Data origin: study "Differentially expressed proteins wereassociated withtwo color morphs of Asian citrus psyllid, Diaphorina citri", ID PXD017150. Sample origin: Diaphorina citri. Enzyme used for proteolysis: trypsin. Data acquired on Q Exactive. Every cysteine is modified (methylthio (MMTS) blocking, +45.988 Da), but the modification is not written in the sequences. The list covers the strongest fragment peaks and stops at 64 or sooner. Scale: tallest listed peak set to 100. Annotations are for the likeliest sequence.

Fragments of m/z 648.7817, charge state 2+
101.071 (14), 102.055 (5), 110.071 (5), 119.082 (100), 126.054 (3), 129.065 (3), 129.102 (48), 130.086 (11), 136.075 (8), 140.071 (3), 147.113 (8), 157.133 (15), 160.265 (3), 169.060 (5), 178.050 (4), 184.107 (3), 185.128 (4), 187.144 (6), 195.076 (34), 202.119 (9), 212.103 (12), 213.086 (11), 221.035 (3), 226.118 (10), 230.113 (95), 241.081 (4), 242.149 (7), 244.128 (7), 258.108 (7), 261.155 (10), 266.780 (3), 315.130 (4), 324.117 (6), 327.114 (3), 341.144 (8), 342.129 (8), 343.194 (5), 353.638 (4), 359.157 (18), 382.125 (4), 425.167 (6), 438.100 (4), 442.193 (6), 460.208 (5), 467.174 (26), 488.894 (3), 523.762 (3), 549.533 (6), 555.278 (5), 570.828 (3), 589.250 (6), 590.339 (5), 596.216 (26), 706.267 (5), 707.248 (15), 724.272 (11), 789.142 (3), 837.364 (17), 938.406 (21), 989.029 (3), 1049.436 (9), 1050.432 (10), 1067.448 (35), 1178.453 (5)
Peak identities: 147.113 y1+; 261.155 y2+; 467.174 y4+; 596.216 y5+; 724.272 y6+; 837.364 y7+; 938.406 y8+; 1067.448 y9+; 230.113 b2+; 359.157 b3+; 460.208 b4+; 129.102 y1-H2O+; 130.086 y1-NH3+; 244.128 y2-NH3+; 706.267 y6-H2O+; 707.248 y6-NH3+; 353.638 y6-H2O++; 1049.436 y9-H2O+; 589.250 y10-H2O++; 212.103 b2-H2O+; 213.086 b2-NH3+; 341.144 b3-H2O+; 342.129 b3-NH3+; 442.193 b4-H2O+; 555.278 b5-H2O+; 202.119 a2+; 242.149 int(LQ); 258.108 int(QE); 315.130 int(QEG); 343.194 int(TLQ); 101.071 imm(Q); 102.055 imm(E); 1050.432 y9-H2O+ iso1
Sequence: TQETLQEGCNK
Probability: 0.99
Competing matches: none
Modifications: only the fixed ones | Matched intensity: 64% | Bond coverage: 8 of 10 | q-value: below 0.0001 | Protein match: Succinate dehydrogenase [ubiquinone] flavoprotein subunit, mitochondrial (LOC103524445, A0A3Q0IHL7) | Protein positions: 525-535 | Observed mass: 1295.549 Da